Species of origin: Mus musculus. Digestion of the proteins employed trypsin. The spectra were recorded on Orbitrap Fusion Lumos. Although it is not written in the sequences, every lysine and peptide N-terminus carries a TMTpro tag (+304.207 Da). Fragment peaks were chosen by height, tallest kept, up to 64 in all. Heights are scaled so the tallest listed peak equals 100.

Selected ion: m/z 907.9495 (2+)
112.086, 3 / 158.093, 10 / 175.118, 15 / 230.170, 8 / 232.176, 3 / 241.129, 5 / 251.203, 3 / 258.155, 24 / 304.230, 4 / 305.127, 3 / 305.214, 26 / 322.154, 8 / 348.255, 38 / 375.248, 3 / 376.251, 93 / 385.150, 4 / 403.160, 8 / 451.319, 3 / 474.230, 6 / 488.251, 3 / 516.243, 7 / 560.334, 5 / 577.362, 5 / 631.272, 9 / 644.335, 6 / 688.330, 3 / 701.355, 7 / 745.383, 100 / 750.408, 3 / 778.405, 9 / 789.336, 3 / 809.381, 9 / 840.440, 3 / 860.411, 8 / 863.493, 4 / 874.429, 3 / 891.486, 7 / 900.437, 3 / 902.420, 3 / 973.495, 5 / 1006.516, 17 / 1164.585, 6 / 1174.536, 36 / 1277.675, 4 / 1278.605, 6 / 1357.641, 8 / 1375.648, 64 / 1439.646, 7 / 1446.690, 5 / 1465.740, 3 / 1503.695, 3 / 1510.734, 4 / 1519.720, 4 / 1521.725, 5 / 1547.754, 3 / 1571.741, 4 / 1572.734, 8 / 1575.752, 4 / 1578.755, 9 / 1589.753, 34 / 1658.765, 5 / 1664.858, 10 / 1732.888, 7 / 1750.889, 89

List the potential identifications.
APSW[Dioxidation]IDTGLSEM[Oxidation]R
Estimated confidence: probable
Other contenders: -

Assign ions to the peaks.
112.086 [immonium R-NH3]; 158.093 [y1-NH3]; 175.118 [y1]; 258.155 [y2-CH4SO]; 305.127 [y2-NH3]; 305.214 [cleaved tag]; 322.154 [y2]; 348.255 [a1]; 376.251 [b1]; 385.150 [internal PSW[Dioxidation]-H2O]; 403.160 [internal PSW[Dioxidation]]; 474.230 [y4-CH4SO]; 516.243 [internal PSW[Dioxidation]I]; 560.334 [b3]; 631.272 [internal PSW[Dioxidation]ID]; 644.335 [y6-CH4SO]; 745.383 [y7-CH4SO]; 750.408 [a4]; 778.405 [b4]; 809.381 [y7]; 860.411 [y8-CH4SO]; 863.493 [a5]; 891.486 [b5]; 973.495 [y9-CH4SO]; 1006.516 [b6]; 1164.585 [b8]; 1277.675 [b9]; 1375.648 [y12-CH4SO]; 1439.646 [y12]

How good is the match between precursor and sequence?
Compared with the calculated m/z (907.9493), the error amounts to +0.2 ppm.

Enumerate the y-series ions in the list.
y1, y2, y7 and y12.